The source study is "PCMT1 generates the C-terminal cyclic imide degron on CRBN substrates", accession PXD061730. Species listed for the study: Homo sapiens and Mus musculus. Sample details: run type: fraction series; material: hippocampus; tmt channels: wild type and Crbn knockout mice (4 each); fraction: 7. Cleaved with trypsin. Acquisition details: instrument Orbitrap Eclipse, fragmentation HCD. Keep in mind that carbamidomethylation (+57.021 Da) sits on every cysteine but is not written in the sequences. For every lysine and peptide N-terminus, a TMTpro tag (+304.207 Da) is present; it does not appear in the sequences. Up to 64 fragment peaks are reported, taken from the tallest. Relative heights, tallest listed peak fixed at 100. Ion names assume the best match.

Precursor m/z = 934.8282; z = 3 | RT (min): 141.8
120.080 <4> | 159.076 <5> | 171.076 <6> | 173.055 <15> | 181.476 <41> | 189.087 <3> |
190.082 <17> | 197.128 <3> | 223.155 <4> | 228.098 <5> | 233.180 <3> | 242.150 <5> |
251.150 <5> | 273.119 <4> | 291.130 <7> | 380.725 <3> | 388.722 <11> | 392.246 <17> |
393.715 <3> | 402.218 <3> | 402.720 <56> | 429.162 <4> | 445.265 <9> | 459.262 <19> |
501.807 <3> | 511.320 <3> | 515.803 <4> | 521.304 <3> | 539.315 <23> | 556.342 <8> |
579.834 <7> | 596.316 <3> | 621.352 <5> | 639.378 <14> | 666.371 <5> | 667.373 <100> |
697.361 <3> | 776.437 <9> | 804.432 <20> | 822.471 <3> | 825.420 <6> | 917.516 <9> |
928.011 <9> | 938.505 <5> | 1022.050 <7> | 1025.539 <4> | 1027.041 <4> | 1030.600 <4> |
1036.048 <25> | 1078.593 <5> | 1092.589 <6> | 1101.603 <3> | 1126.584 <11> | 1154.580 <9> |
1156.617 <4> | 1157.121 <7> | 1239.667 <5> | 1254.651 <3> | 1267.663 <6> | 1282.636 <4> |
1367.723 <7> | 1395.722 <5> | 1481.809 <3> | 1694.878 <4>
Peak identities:
y2 190.082
y3 291.130
b1 392.246
b2 539.315
b3 667.373
b4 804.432
b4^2 402.720
b5 917.516
b5^2 459.262
b6 1030.600
b6^2 515.803
b7^2 579.834
b13^2 928.011
b15^2 1036.048
b16^2 1092.589
b17^2 1156.617
y2-NH3 173.055
y3-H2O 273.119
b2-H2O 521.304
b4-H2O^2 393.715
b8-H2O^2 621.352
b15-H2O^2 1027.041
a2 511.320
a3 639.378
a4 776.437
internal-TG 159.076
internal-ST-H2O 171.076
internal-ST 189.087
internal-HL-CO 223.155
internal-LQ 242.150
internal-HL 251.150
internal-PDSE 429.162
Imm-F 120.080
b17^2 13C 1157.121
Call: SFQHLLQTLNRPDSELQLSTGN, 99%
Mods: only the fixed ones
Precursor error: -0.2 ppm
Explained intensity: 69%
Bonds covered: 13 of 21
Measured neutral mass: 2801.463 Da
Peptide ends: one end was not made by the enzyme